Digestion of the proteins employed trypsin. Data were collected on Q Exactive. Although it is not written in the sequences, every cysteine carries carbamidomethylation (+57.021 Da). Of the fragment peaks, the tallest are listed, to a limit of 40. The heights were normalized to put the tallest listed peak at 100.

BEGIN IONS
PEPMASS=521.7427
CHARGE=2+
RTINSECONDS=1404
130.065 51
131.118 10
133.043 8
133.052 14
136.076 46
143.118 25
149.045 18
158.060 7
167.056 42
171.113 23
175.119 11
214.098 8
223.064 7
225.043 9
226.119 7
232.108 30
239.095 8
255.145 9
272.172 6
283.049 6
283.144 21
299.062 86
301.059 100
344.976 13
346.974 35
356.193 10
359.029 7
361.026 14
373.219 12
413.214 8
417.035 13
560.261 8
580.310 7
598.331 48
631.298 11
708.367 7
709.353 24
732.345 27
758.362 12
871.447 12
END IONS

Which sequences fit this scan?
FYTACQPR, 0.99

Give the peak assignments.
136.076 imm. Y | 732.345 y6 | 283.144 a2 | 631.298 y5 | 175.119 y1 | 255.145 y2-NH3 | 133.043 imm. C(cam) | 560.261 y4 | 272.172 y2

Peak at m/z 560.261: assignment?
The m/z 560.261 peak is y4, meaning the last 4 residues (CQPR), charge 1+.